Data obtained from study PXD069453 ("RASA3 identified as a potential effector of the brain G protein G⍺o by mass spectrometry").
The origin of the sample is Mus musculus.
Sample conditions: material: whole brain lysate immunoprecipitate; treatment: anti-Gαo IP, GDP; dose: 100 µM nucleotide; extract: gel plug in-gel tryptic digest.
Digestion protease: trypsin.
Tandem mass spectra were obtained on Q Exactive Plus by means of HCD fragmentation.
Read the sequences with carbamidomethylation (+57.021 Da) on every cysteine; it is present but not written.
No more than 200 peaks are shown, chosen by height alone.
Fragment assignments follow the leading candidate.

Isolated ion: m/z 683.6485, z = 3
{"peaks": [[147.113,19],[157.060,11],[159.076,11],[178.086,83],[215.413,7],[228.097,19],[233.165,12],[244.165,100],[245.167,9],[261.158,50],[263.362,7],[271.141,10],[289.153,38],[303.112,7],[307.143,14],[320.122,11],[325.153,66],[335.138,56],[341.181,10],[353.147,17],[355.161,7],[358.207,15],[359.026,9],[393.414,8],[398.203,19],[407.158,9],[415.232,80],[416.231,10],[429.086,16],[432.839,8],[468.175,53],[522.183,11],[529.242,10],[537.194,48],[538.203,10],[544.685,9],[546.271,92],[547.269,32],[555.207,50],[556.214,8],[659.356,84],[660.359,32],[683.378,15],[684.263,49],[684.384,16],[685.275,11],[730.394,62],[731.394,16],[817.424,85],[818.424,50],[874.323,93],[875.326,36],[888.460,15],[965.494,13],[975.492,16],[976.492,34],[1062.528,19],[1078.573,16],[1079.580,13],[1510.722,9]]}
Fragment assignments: 147.113: y1+ | 159.076: SA internal | 178.086: a1+ | 244.165: y2+ | 245.167: y2+ iso1 | 303.112: MGN internal | 320.122: FGD internal | 325.153: a2+ | 335.138: b2-H2O+ | 341.181: y3-NH3+ | 353.147: b2+ | 358.207: y3+ | 398.203: y4-NH3+ | 407.158: DSFG internal | 415.232: y4+ | 416.231: y4+ iso1 | 468.175: b3+ | 529.242: y5-NH3+ | 537.194: b4-H2O+ | 546.271: y5+ | 555.207: b4+ | 556.214: b4+ iso1 | 659.356: y6+ | 660.359: y6+ iso1 | 730.394: y7+ | 731.394: y7+ iso1 | 817.424: y8+ | 818.424: y8+ iso1 | 874.323: b7+ | 875.326: b7+ iso1 | 888.460: y9+ | 975.492: y10+ | 1062.528: y11+
Likeliest peptide: (+42.01)-YFDSFGDLSSASAIMGNPK
Match confidence: 0.90
PTMs: acetylation on the N-terminus
Monoisotopic mass: 2047.9197 Da
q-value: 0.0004
Observed mass: 2047.924 Da
Order taken from the database: Y1-F2, F5-D7